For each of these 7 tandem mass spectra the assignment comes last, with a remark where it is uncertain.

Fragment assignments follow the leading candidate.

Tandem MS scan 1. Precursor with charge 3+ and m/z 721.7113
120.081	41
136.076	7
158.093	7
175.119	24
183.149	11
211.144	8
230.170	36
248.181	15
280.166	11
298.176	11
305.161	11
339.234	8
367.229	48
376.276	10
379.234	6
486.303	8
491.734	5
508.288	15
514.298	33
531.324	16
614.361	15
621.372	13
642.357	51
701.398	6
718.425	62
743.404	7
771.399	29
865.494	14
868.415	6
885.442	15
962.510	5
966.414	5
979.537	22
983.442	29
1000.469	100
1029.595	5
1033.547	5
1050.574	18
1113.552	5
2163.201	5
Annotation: 120.081 (imm F) | 158.093 (y1-17) | 175.119 (y1) | 183.149 (internal PL-28) | 211.144 (internal PL) | 230.170 (intact tag) | 280.166 (internal PLS-18) | 298.176 (internal PLS) | 305.161 (y2-17) | 339.234 (a1) | 367.229 (b1) | 486.303 (a2) | 491.734 (b6-18^2+) | 508.288 (y4) | 514.298 (b2) | 614.361 (a3) | 621.372 (y5) | 642.357 (b3) | 701.398 (y6-17) | 718.425 (y6) | 743.404 (a4) | 771.399 (b4) | 865.494 (y7) | 868.415 (b5-17) | 885.442 (b5) | 962.510 (y8-17) | 979.537 (y8) | 983.442 (b6-17) | 1000.469 (b6) | 1033.547 (y9-17) | 1050.574 (y9) | 1113.552 (b7)
Sequence: [TMT6plex]-HFQENDLANFPLSVFR (0.99)

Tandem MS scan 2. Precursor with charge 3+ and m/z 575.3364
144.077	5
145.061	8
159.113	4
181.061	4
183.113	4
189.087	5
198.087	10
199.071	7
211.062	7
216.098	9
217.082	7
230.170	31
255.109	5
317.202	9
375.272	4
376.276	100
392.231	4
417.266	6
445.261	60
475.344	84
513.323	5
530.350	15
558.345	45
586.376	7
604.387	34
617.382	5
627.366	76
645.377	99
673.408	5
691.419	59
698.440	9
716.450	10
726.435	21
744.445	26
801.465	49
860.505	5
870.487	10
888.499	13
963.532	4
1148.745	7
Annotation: -
Sequence: unidentified

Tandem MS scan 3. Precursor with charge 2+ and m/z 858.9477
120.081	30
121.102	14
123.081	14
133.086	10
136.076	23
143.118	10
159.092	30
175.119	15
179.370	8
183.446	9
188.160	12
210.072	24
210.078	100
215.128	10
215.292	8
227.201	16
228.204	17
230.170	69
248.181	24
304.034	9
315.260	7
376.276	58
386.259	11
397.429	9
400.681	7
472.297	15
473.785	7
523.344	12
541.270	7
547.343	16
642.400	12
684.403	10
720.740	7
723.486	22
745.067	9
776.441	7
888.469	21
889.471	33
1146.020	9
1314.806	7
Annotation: -
Sequence: no confident match

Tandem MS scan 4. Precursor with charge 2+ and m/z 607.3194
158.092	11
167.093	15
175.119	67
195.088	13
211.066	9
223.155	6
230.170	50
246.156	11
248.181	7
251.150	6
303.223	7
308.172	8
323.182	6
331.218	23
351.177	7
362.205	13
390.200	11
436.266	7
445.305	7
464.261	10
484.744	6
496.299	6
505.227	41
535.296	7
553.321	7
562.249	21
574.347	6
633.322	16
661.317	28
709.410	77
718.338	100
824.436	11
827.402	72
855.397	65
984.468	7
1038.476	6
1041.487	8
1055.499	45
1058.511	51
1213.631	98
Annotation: 158.092 (y1-17) | 167.093 (internal GH-28) | 175.119 (y1) | 195.088 (internal GH) | 223.155 (internal HI-28) | 230.170 (intact tag) | 246.156 (y2) | 251.150 (internal HI) | 308.172 (internal GHI) | 351.177 (internal GVGH) | 362.205 (a1) | 390.200 (b1) | 484.744 (b7^2+) | 496.299 (y4) | 505.227 (b2) | 553.321 (y5) | 562.249 (b3) | 633.322 (a4) | 661.317 (b4) | 709.410 (y7) | 718.338 (b5) | 824.436 (y8) | 827.402 (a6) | 855.397 (b6) | 1213.631 (p)
Sequence: [TMT6plex]-C[Carbamidomethyl]DGVGHIAR (0.98)

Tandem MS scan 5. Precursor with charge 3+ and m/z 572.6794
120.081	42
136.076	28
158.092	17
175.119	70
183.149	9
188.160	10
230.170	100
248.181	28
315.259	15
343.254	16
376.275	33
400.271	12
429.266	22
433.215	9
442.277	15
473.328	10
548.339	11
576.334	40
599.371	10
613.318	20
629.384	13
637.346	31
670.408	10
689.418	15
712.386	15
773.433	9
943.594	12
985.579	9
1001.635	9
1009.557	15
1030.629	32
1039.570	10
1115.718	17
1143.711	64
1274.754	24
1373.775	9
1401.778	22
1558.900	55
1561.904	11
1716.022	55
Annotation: 158.092 (y1-17) | 175.119 (y1) | 230.170 (intact tag) | 315.259 (a1) | 343.254 (b1) | 442.277 (y4) | 773.433 (y7) | 943.594 (b4) | 1030.629 (b5) | 1115.718 (a6) | 1143.711 (b6) | 1274.754 (b7) | 1373.775 (y10) | 1716.022 (p)
Sequence: [TMT6plex]-INK[TMT6plex]ESLMPIGR (0.80)

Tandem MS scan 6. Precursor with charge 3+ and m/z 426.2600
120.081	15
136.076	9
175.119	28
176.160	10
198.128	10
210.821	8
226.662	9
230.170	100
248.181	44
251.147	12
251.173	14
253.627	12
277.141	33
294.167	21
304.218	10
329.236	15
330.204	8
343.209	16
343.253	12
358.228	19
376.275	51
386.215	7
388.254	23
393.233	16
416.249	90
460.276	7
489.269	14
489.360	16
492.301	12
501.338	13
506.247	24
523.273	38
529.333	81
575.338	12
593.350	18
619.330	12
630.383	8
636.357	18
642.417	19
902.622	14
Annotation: -
Sequence: unknown

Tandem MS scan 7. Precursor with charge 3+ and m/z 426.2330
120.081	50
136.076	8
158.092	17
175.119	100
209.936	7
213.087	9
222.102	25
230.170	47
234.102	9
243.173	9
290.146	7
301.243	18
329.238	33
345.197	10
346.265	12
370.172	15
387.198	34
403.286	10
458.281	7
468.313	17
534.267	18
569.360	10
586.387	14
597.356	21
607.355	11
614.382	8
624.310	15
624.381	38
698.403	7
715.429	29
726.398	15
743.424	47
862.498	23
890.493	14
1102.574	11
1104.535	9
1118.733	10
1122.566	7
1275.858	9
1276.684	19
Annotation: 120.081 (imm F) | 158.092 (y1-17) | 175.119 (y1) | 213.087 (internal PD) | 230.170 (intact tag) | 243.173 (b2^2+) | 290.146 (y2) | 301.243 (a1) | 329.238 (b1) | 370.172 (y3-17) | 387.198 (y3) | 468.313 (b2-17) | 534.267 (y4) | 586.387 (a3) | 597.356 (b3-17) | 614.382 (b3) | 715.429 (a4) | 726.398 (b4-17) | 743.424 (b4) | 862.498 (a5) | 890.493 (b5) | 1102.574 (b7) | 1276.684 (p)
Sequence: [TMT6plex]-VREEFPDR (0.99)

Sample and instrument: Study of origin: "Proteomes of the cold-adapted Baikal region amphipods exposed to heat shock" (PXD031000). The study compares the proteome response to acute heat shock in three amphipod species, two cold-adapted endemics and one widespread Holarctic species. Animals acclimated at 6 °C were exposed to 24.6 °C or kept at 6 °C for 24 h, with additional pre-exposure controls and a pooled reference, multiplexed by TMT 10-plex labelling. Whole animals (pooled for small species); reduction with TCEP, alkylation with IAA, trypsin digestion and TMT 10-plex labelling on SP3 beads; nano-UPLC C18 150-min gradient, chip-based ESI, Q Exactive HCD. The digest was prepared with trypsin. Instrument used: Q Exactive. Peaks come from MaxQuant's processed lists, in which most multiply charged fragments are given as 1+.